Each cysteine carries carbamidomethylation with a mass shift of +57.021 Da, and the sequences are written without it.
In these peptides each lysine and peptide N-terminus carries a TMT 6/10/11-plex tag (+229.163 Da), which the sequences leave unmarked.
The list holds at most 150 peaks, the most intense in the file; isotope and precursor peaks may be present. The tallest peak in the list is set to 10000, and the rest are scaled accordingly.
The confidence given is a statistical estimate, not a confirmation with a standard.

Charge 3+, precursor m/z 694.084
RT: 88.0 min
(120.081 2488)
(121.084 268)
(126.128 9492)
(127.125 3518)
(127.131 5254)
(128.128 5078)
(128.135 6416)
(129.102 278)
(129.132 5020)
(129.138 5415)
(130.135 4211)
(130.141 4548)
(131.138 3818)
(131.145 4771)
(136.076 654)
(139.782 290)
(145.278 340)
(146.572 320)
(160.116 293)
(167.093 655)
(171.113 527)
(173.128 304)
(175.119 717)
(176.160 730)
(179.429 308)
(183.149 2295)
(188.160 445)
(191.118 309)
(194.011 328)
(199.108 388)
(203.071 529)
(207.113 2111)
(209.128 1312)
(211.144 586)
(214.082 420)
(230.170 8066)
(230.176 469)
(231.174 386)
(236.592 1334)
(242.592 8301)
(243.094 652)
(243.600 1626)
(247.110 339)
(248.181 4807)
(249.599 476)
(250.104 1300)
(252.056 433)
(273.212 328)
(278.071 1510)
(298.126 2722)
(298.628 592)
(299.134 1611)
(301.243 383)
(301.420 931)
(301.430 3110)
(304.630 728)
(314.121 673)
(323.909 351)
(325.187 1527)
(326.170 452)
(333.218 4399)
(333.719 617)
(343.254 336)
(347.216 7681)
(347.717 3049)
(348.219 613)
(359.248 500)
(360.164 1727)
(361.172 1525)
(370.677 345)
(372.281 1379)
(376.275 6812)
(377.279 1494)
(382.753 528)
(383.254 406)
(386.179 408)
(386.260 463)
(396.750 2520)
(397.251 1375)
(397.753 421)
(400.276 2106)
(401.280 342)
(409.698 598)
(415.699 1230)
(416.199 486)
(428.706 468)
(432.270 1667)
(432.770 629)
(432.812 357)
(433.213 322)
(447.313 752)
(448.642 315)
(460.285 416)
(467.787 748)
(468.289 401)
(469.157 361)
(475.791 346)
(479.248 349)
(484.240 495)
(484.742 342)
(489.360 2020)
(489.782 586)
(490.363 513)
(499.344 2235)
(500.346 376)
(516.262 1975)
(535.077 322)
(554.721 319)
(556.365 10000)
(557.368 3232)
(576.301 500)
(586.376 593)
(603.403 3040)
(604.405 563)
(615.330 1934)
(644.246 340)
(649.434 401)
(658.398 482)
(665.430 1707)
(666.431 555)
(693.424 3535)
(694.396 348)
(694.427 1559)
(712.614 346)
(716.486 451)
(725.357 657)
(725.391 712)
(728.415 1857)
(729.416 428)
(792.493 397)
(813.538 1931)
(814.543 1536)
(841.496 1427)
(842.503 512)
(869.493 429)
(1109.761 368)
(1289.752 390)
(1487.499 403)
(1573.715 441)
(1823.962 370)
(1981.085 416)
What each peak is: 376.275 is y1 +K, 489.360 is y2 +I, 603.403 is y3 +N, 716.486 is y4 +L, 813.538 is y5 +P, 400.276 is b2 +GI, 499.344 is b3 +V, 556.365 is b4 +G, 347.216 is b5++ +H, 792.493 is b6 +V, 396.750 is b6++, 432.270 is b7++ +A, 467.787 is b8++ +A, 359.248 is y1-NH3, 586.376 is y3-NH3, 372.281 is a2, 325.187 is int. PLN, 120.081 is imm F, 230.170 is whole tag, 126.128 is reporter, 127.125 is reporter, 127.131 is reporter, 128.128 is reporter, 128.135 is reporter, 129.132 is reporter, 129.138 is reporter, 130.135 is reporter, 130.141 is reporter, 131.138 is reporter, 131.145 is reporter, 121.084 is imm F 13C, 231.174 is whole tag 13C, 347.717 is b5++ 13C, 348.219 is b5++ 13C2, 377.279 is y1 13C, 397.251 is b6++ 13C, 397.753 is b6++ 13C2, 401.280 is b2 13C, 432.770 is b7++ 13C, 468.289 is b8++ 13C, 490.363 is y2 13C, 500.346 is b3 13C, 557.368 is b4 13C, 604.405 is y3 13C, 814.543 is y5 13C
Candidate peptides:
1) GIVGHVAAFGEPLNIK | 0.98
Mods: only the fixed ones
Share of listed intensity explained: 59%
Bond coverage: 12 of 15
Source protein: cGMP-specific 3',5'-cyclic phosphodiesterase (Pde5a, Q8CG03)
Location: 218-233
Order not shown by the fragments: G1-I2, F9-E11

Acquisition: Source organism: Mus musculus. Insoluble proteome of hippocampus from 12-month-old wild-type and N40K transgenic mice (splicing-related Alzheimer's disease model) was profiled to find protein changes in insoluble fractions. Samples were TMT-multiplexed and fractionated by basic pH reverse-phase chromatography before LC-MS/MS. Recorded for this sample: run type: fraction series; material: hippocampus; time: 12 months of age; extract: RIPA-insoluble fraction (8 M urea, 2% SDS); tmt mix: wild type and N40K transgenic; fraction: 28. Digest: trypsin. The instrument in this experiment was Q Exactive HF; ions were fragmented by HCD.